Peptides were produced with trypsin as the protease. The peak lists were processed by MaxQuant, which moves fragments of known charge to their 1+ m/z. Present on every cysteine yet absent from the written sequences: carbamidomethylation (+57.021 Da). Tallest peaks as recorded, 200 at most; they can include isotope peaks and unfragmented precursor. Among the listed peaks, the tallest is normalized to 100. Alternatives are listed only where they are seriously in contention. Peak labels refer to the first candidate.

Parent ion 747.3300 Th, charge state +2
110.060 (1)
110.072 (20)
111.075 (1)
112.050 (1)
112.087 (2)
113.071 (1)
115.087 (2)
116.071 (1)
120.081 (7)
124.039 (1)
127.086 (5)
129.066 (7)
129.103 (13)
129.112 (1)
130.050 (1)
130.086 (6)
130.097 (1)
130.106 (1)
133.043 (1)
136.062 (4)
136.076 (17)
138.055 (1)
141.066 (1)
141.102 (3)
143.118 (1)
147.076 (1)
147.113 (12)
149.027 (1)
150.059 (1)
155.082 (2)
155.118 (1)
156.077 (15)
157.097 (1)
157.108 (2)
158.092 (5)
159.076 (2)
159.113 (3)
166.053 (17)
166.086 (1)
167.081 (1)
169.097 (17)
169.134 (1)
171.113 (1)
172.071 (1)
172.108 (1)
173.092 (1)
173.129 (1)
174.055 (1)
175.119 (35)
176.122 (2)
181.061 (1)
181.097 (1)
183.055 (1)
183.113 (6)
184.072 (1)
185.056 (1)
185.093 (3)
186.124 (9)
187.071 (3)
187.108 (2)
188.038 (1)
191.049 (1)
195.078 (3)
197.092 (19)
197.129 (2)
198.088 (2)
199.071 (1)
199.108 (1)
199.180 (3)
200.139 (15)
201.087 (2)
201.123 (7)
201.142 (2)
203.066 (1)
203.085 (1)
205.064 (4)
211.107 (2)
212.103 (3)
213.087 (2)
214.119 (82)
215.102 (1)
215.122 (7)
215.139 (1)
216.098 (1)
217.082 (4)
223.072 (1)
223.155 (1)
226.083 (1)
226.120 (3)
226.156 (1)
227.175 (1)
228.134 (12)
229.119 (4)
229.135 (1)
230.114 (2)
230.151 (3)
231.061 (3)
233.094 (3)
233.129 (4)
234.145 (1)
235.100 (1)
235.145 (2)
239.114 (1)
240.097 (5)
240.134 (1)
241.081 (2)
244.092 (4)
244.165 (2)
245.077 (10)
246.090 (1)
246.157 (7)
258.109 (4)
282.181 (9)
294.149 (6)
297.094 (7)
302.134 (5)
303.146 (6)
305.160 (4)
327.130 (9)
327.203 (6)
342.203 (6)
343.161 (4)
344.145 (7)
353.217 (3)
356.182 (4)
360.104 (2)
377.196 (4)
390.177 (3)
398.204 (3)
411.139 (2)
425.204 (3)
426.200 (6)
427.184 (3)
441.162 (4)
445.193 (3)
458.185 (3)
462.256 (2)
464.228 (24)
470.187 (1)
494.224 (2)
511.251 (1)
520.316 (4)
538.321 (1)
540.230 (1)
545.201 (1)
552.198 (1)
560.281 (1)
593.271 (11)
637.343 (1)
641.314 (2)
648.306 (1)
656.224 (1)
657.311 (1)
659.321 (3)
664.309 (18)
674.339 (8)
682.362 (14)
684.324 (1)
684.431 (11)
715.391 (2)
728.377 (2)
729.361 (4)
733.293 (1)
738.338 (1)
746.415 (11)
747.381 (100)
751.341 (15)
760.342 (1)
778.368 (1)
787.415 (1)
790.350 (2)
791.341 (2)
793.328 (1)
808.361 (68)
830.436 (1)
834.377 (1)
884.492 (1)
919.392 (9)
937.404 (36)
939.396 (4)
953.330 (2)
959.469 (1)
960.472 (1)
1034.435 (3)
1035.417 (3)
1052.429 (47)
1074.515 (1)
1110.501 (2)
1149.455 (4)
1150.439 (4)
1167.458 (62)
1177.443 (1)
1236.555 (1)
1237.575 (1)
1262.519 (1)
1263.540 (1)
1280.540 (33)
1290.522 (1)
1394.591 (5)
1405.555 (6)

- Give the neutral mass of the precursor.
  1492.645 Da; that is (m/z − 1.00728) times 2.

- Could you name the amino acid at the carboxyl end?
  Residue: arginine (R).

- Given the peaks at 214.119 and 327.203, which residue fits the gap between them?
  Gap of 113.084 observed, consistent with residue mass 113.084 for leucine or isoleucine (L/I).

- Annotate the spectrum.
  214.119 (b2), 808.361 (y8), 1167.458 (y11), 1052.429 (y10), 937.404 (y9), 175.119 (y1), 1280.540 (y12), 464.228 (y4), 197.092 (b2-NH3), 664.309 (y6), 200.139 (NL-CO internal), 751.341 (y7), 228.134 (NL internal), 593.271 (y5), 245.077 (DE internal), 186.124 (a2), 919.392 (y9-H2O), 201.123 (LD-CO internal), 246.157 (y2), 215.122 (b2 M+1), 344.145 (LDD internal), 327.203 (b3), 158.092 (y1-NH3), 1394.591 (y13), 1149.455 (y11-H2O), 343.161 (NLD internal), 377.196 (y3), 1150.439 (y11-NH3), 229.119 (LD internal), 217.082 (ES internal), 187.071 (EG internal), 425.204 (b4-NH3), 231.061 (DD internal), 458.185 (NLDD internal), 360.104 (DDE internal), 159.076 (SA internal), 791.341 (y8-NH3), 112.087 (imm. R-NH3), 201.142 (NL-CO internal M+1), 198.088 (GSA-H2O internal), 790.350 (y8-H2O), 176.122 (y1 M+1), 201.087 (AE internal), 157.108 (y1-H2O), 173.092 (AE-CO internal), 199.071 (ES-H2O internal), 216.098 (GSA internal), 540.230 (b5-NH3), 203.066 (DD-CO internal), 203.085 (MA internal), 141.066 (SA-H2O internal), 129.112 (imm. R)

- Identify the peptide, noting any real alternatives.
  VNLDDEGSAESMAR
How sure: 99%